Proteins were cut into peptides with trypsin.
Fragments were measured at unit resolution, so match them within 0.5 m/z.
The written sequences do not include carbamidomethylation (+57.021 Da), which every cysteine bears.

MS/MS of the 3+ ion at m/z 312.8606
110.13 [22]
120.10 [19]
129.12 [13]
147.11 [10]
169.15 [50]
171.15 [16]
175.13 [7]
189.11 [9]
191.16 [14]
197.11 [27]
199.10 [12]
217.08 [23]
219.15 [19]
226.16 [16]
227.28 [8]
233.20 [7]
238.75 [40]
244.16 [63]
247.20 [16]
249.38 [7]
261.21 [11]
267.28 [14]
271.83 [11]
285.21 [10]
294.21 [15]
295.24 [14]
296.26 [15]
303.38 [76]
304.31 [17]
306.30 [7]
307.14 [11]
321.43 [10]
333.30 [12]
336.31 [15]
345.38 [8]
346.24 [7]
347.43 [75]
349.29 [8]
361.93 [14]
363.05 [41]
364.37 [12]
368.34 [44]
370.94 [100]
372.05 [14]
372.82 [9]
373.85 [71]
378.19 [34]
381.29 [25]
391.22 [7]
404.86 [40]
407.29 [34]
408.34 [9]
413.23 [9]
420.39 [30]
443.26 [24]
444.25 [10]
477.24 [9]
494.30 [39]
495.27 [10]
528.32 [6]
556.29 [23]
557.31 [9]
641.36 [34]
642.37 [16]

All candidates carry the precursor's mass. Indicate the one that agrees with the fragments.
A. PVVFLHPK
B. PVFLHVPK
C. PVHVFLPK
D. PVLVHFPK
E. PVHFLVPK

A. b and y ions matched: 15 for A, 6 for B, 7 for C, 8 for D and 6 for E.

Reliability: high
What each peak is: 370.94 = y(6)^2; 347.43 = b(6)^2; 244.16 = y(2); 169.15 = a(2); 494.30 = y(4); 641.36 = y(5); 420.39 = y(7)^2; 197.11 = b(2); 381.29 = y(3); 443.26 = b(4); 556.29 = b(5); 110.13 = immonium H; 120.10 = immonium F; 642.37 = y(5)+i; 226.16 = y(2)-H2O; 296.26 = b(3); 129.12 = y(1)-H2O; 307.14 = parent-H2O^3; 147.11 = y(1); 495.27 = y(4)+i; 321.43 = y(5)^2; 444.25 = b(4)+i; 557.31 = b(5)+i; 528.32 = a(5)